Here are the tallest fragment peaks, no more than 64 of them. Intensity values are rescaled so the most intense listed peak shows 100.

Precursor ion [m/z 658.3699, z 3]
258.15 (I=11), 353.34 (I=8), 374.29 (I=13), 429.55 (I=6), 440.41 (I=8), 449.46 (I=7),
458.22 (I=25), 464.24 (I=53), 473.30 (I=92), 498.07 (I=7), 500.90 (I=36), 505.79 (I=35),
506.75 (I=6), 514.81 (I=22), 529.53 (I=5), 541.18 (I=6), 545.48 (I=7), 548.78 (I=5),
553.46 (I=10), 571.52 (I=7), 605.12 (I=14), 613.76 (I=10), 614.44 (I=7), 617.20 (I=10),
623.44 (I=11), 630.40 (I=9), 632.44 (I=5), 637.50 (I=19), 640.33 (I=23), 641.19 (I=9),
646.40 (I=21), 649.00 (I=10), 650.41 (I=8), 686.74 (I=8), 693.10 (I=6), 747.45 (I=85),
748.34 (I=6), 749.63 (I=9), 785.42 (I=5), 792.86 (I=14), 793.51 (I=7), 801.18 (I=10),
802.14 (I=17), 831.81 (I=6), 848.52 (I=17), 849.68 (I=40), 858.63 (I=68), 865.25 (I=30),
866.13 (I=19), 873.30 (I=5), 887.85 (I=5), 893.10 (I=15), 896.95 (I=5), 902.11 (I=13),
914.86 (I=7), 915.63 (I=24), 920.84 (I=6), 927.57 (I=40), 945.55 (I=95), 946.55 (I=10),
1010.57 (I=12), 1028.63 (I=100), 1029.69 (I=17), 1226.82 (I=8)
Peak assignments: 374.29 y3 +NIK | 650.41 y5 +FE | 747.45 y6 +P | 848.52 y7 +T | 945.55 y8 +P | 473.30 y8 2+ | 802.14 y14 2+ | 858.63 y15 2+ +L | 902.11 y16 2+ +S | 258.15 b2 +[+57.0215]-IS | 915.63 b8 | 1028.63 b9 +L | 514.81 b9 2+ | 1226.82 b11 +PT | 613.76 b11 2+ | 632.44 y5-H2O | 464.24 y8-H2O 2+ | 693.10 y12-H2O 2+ | 749.63 y13-H2O 2+ | 849.68 y15-H2O 2+ | 893.10 y16-H2O 2+ | 353.34 b3-H2O | 553.46 b5-H2O | 449.46 b8-H2O 2+ | 505.79 b9-H2O 2+ | 605.12 b11-H2O 2+ | 458.22 b4 or b8 2+ | 748.34 y6 M+1 | 946.55 y8 M+1 | 1029.69 b9 M+1
What it could be:
- [+57.0215]-ISLSIKDTLPTPFENIK (high)
Modified residues: carbamidomethylation on the N-terminus | Molecular formula: C90H149N21O28 | Matched intensity: 68% | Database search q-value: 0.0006 | Precursor neutral mass: 1972.088 Da | Stretches of unproven order: S4-T8, F13-E14, N15-K17

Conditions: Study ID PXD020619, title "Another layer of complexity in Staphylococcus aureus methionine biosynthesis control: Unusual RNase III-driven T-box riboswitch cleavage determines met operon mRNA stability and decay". Sample: Staphylococcus aureus subsp. aureus str. Newman. Protein digestion was performed with trypsin. Fragmentation by CID. Fragment masses are of low resolution, good to about 0.5 m/z.